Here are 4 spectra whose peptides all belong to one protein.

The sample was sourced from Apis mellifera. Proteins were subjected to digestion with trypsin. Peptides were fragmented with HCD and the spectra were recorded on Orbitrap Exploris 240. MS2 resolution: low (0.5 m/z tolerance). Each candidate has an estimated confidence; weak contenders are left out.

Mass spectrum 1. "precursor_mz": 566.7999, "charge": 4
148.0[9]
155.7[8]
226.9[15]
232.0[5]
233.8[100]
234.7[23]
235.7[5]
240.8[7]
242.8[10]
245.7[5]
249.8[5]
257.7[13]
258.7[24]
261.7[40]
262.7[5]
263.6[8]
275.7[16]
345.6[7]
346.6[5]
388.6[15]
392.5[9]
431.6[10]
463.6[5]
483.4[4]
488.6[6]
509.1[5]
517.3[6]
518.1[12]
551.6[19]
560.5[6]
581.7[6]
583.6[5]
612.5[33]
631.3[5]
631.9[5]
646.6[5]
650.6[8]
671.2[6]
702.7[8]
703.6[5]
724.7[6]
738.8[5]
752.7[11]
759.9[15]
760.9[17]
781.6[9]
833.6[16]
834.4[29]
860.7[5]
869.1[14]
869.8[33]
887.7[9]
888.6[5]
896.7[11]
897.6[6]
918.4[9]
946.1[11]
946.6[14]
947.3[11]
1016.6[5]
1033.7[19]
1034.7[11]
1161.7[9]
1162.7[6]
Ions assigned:
- 388.6: y3 +LQK
- 551.6: y4 +Y
- 650.6: y5 +V
- 781.6: y6 +M
- 896.7: y7 +D
- 1033.7: y8 +H
- 1161.7: y9 +K
- 702.7: y11^2+ +EI
- 759.9: y12^2+ +D
- 869.1: y14^2+ +AF
- 612.5: y15^3+ +P
- 946.1: y16^2+ +G
- 431.6: b4
- 833.6: y13^2+ or a8
- 897.6: y7 isotope
- 1034.7: y8 isotope
- 1162.7: y9 isotope
Call: IFLGPAFDEIKHDMVYLQK, probability 0.99

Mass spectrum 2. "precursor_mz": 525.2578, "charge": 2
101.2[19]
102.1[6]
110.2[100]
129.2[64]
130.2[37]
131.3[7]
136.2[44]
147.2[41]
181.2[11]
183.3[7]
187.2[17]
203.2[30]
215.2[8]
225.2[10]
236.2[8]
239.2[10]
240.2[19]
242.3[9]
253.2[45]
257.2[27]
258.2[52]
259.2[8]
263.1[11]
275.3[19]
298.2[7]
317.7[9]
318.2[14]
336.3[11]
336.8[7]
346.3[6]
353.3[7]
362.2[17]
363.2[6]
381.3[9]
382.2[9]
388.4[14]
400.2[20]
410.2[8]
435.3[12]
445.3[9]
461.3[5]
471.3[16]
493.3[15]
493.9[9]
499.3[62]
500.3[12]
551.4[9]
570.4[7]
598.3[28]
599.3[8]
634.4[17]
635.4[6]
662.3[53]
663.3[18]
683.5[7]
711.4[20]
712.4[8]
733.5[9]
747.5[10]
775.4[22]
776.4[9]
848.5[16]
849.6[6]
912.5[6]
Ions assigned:
- 147.2: y1 +K
- 275.3: y2 +Q
- 388.4: y3 +L
- 551.4: y4 +Y
- 912.5: y7 +DM(ox)V
- 253.2: b2 +HD
- 400.2: b3 +M(ox)
- 499.3: b4 +V
- 662.3: b5 +Y
- 775.4: b6 +L
- 129.2: y1-H2O
- 257.2: y2-H2O
- 258.2: y2-NH3
- 382.2: b3-H2O
- 225.2: a2
- 471.3: a4
- 634.4: a5
- 747.5: a6
- 136.2: immonium Y
- 500.3: b4 isotope
- 663.3: b5 isotope
- 776.4: b6 isotope
Call: HDM(ox)VYLQK, probability 0.99

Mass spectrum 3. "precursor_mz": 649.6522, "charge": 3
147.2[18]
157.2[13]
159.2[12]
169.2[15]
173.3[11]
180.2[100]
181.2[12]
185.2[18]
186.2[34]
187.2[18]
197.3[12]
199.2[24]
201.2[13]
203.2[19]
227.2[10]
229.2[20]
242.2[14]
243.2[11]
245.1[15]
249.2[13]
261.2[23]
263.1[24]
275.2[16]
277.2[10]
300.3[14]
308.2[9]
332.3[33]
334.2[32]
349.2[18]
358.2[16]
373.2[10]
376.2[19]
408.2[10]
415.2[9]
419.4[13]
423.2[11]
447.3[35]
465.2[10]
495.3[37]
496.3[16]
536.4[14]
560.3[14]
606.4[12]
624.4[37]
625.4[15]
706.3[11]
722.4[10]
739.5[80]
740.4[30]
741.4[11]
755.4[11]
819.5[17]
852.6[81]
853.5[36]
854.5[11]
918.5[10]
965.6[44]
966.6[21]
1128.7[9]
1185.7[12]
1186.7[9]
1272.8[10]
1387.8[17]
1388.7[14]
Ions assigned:
- 147.2: y1 +K
- 275.2: y2 +K
- 332.3: y3 +G
- 495.3: y4 +Y
- 624.4: y5 +E
- 739.5: y6 +D
- 852.6: y7 +I
- 965.6: y8 +L
- 1128.7: y9 +Y
- 1185.7: y10 +G
- 1272.8: y11 +S
- 1387.8: y12 +D
- 261.2: b2 +LM(ox)
- 376.2: b3 +D
- 447.3: b4 +A
- 560.3: b5 +I
- 819.5: b8 +DSG
- 606.4: y5-H2O
- 722.4: y6-NH3
- 358.2: b3-H2O
- 496.3: y4 isotope
- 625.4: y5 isotope
- 740.4: y6 isotope
- 853.5: y7 isotope
- 966.6: y8 isotope
- 1186.7: y10 isotope
- 1388.7: y12 isotope
Call: LM(ox)DAIDSGYLIDEYGKK, probability 0.99

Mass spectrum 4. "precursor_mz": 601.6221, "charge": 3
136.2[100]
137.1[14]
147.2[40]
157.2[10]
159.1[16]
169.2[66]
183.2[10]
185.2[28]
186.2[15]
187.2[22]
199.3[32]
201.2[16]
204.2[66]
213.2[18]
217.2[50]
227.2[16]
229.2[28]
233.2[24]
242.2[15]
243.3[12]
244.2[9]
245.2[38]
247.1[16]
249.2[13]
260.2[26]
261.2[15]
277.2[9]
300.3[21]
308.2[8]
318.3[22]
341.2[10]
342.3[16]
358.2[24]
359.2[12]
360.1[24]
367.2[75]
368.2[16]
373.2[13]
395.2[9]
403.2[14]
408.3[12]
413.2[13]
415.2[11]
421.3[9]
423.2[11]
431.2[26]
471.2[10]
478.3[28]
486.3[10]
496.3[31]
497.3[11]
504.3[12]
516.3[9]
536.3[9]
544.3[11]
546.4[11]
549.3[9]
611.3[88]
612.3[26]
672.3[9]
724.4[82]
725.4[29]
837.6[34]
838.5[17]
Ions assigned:
- 147.2: y1 +K
- 204.2: y2 +G
- 367.2: y3 +Y
- 496.3: y4 +E
- 611.3: y5 +D
- 724.4: y6 +I
- 837.6: y7 +L
- 245.2: b2 +LM
- 360.1: b3 +D
- 431.2: b4 +A
- 544.3: b5 +I
- 187.2: y2-NH3
- 478.3: y4-H2O
- 227.2: b2-H2O
- 413.2: b4-H2O
- 217.2: a2
- 403.2: a4
- 516.3: a5
- 136.2: immonium Y
- 368.2: y3 isotope
- 497.3: y4 isotope
- 612.3: y5 isotope
- 725.4: y6 isotope
- 838.5: y7 isotope
Call: LMDAIDSGYLIDEYGK, probability 0.99

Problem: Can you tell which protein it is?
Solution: Hexamerin 70c (Hex70c, A0A8U1C2Y4).

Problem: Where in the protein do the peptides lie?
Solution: LMDAIDSGYLIDEYGK (336-351), LMDAIDSGYLIDEYGKK (336-352), IFLGPAFDEIKHDMVYLQK (519-537), HDMVYLQK (530-537).

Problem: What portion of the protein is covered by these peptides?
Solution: 36 out of 686 residues (5%).